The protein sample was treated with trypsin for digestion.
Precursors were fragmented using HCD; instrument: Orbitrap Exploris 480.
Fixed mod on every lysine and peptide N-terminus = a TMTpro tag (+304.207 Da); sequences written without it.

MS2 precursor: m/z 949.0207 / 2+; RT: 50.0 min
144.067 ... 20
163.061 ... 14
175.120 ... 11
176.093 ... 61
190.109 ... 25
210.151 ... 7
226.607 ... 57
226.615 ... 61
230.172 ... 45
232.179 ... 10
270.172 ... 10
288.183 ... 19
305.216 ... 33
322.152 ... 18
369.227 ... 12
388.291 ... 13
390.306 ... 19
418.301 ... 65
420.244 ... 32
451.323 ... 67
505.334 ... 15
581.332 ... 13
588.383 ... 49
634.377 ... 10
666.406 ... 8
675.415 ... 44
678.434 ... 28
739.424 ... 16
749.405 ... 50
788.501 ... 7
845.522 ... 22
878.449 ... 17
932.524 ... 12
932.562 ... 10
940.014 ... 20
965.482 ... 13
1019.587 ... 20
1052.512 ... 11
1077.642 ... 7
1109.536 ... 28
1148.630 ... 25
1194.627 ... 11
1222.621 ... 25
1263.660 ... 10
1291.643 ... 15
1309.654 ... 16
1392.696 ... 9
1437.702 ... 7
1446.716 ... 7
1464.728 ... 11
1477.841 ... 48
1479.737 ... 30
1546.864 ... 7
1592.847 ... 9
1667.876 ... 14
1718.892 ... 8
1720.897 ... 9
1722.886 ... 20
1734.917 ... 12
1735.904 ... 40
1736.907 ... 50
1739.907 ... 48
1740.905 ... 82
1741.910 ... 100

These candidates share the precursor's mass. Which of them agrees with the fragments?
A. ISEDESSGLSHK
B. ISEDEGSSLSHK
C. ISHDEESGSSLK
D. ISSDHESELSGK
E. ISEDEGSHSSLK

A = ISEDESSGLSHK. Ion types: b and y; matched: 22 for A, 18 for B, 6 for C, 6 for D and 12 for E.

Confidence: 99%
Ion assignments:
| m/z | ion |
|---|---|
| 451.323 | y1 |
| 418.301 | b1 |
| 749.405 | b4 |
| 588.383 | y2 |
| 675.415 | y3 |
| 305.216 | whole tag |
| 1479.737 | y11 |
| 1109.536 | b8 |
| 1148.630 | y8 |
| 1222.621 | b9 |
| 845.522 | y5 |
| 940.014 | precursor-H2O^2 |
| 1019.587 | y7 |
| 390.306 | a1 |
| 878.449 | b5 |
| 1309.654 | b10 |
| 505.334 | b2 |
| 1291.643 | b10-H2O |
| 965.482 | b6 |
| 1052.512 | b7 |
| 1194.627 | a9 |
| 634.377 | b3 |
| 932.562 | y6 |
| 1263.660 | y9 |
| 1392.696 | y10 |
| 788.501 | y4 |
| 1446.716 | b11 |